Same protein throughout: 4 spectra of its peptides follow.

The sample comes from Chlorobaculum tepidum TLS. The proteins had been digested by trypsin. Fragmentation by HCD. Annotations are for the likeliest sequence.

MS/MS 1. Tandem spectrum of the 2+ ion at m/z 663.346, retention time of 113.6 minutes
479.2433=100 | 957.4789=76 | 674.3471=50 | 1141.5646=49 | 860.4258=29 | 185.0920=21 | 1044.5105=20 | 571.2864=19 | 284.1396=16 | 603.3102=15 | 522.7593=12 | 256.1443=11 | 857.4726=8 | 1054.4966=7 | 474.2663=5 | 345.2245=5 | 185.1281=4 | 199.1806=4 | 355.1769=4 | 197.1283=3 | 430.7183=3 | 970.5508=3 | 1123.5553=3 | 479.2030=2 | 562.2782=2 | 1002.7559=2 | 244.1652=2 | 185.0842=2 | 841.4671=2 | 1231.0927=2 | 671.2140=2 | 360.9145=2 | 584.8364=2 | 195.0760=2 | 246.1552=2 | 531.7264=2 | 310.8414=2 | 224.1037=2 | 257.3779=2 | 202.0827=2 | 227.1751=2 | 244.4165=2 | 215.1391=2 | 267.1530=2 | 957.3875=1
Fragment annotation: 479.2433 y8²⁺ | 957.4789 y8 | 674.3471 y6 | 1141.5646 y10 | 860.4258 y7 | 185.0920 internal PS | 1044.5105 y9 | 571.2864 y10²⁺ | 284.1396 internal PW | 603.3102 y5 | 522.7593 y9²⁺ | 256.1443 internal PW-CO | 474.2663 y4 | 345.2245 y3 | 185.1281 b2 | 355.1769 internal PWA | 430.7183 y7²⁺ | 1123.5553 y10-H2O | 562.2782 y10-H2O²⁺ | 246.1552 y2
Shortlist:
1. ALPSPWAEEVAR - 0.99

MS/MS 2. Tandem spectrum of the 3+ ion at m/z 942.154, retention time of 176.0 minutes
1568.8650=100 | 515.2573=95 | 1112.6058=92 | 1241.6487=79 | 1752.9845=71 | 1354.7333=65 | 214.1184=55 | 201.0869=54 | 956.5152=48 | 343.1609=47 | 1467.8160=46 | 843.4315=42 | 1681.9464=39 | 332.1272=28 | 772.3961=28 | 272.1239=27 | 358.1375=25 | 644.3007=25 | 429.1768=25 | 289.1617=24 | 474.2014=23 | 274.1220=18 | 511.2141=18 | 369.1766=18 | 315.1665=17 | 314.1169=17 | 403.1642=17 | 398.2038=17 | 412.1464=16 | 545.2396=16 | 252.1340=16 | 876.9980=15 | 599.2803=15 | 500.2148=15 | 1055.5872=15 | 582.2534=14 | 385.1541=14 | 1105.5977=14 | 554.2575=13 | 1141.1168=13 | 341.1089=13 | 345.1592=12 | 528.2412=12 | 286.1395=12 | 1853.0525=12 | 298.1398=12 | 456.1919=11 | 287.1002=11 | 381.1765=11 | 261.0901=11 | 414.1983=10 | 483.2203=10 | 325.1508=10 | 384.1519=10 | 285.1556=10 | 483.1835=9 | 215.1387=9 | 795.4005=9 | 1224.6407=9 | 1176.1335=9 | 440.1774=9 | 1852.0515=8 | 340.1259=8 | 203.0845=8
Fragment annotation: 1568.8650 y14 | 515.2573 y4 | 1112.6058 y10 | 1241.6487 y11 | 1752.9845 y16 | 1354.7333 y12 | 214.1184 b3 | 201.0869 internal AE | 956.5152 y8 | 343.1609 b4 | 1467.8160 y13 | 843.4315 y7 | 1681.9464 y15 | 332.1272 internal AEM | 772.3961 y6 | 272.1239 internal AAE | 358.1375 internal AGND | 644.3007 y5 | 289.1617 y2 | 474.2014 b5 | 274.1220 internal MAA | 315.1665 a4 | 314.1169 internal AEM-H2O | 403.1642 internal AAEM | 545.2396 b6 | 876.9980 y16²⁺ | 1055.5872 y9 | 286.1395 internal DAV | 1853.0525 y17 M+1 | 456.1919 b5-H2O | 287.1002 internal GND | 261.0901 internal EM | 325.1508 b4-H2O | 215.1387 internal IT | 1176.1335 y23²⁺ | 1852.0515 y17 | 203.0845 internal MA
Shortlist:
1. AAAEMAAGNDAVAITLLEGVLAKEPENR - 0.99

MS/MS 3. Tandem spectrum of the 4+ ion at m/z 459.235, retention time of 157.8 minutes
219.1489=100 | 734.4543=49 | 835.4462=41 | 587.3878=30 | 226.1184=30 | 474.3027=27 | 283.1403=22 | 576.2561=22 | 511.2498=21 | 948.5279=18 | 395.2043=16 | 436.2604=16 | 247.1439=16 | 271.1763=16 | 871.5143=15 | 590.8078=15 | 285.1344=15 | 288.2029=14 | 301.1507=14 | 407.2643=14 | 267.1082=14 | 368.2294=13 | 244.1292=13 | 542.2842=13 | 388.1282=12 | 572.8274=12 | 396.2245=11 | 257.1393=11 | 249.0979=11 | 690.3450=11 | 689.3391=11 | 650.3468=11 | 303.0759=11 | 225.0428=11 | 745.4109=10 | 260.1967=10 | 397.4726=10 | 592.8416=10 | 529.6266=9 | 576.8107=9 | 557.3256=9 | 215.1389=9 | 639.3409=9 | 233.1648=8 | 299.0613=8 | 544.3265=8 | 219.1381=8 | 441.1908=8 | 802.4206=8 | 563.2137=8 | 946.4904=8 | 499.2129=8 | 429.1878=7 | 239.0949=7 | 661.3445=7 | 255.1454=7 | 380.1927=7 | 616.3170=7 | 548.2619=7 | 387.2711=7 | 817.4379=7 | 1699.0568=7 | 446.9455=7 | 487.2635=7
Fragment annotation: 734.4543 y6 | 587.3878 y5 | 474.3027 y4 | 283.1403 b3-H2O | 436.2604 y7²⁺ | 271.1763 y2-NH3 | 871.5143 y7 | 288.2029 y2 | 301.1507 b3 | 592.8416 y10²⁺ | 557.3256 y9²⁺ | 563.2137 b5 | 499.2129 b5-CH4SO | 380.1927 internal LEH | 387.2711 y3
Shortlist:
1. KGDM[Oxidation]DSALEHFISVLR - 0.99
Probable co-eluting peptide: VFPGAGIDKLGSFHFIK (4+, m/z 459.01): 247.1439 b2 | 260.1967 y2 | 407.2643 y3 | 544.3265 y4 | 835.4462 y7 | 948.5279 y8

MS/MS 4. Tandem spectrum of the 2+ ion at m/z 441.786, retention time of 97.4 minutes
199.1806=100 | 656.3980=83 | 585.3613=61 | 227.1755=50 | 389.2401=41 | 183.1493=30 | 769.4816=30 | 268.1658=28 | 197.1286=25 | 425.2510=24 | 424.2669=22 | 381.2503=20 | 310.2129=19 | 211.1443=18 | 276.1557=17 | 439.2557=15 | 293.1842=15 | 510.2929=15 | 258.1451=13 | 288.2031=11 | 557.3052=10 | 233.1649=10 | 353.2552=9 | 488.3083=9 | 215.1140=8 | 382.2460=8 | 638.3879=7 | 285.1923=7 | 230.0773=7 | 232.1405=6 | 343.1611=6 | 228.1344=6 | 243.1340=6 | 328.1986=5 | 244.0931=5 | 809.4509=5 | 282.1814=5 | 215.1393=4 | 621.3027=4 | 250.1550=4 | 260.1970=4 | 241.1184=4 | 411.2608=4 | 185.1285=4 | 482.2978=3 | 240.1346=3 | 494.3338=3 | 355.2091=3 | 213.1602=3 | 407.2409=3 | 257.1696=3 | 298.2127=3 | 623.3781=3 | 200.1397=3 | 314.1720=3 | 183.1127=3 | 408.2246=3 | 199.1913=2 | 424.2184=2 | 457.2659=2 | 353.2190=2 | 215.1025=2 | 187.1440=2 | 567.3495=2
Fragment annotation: 199.1806 a2 | 656.3980 y6 | 585.3613 y5 | 227.1755 b2 | 389.2401 y3 | 769.4816 y7 | 268.1658 internal APV | 197.1286 internal PV | 381.2503 internal LAPV | 310.2129 internal PVL | 276.1557 y2 | 439.2557 internal PVLE | 293.1842 y5²⁺ | 258.1451 y2-H2O | 488.3083 y4 | 638.3879 y6-H2O | 243.1340 internal LE | 282.1814 internal LAP | 215.1393 internal LE-CO | 185.1285 internal LA | 494.3338 b5 | 213.1602 internal VL | 298.2127 b3 | 567.3495 y5-H2O
Shortlist:
1. ILAPVLEK - 0.99

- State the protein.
  Thioredoxin (CT1215, Q8KD40).

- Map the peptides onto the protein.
  ILAPVLEK (36-43), ALPSPWAEEVAR (105-116), AAAEMAAGNDAVAITLLEGVLAKEPENR (117-144), KGDMDSALEHFISVLR (214-229).

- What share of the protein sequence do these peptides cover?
  Coverage: 64 of 268 residues, 24%.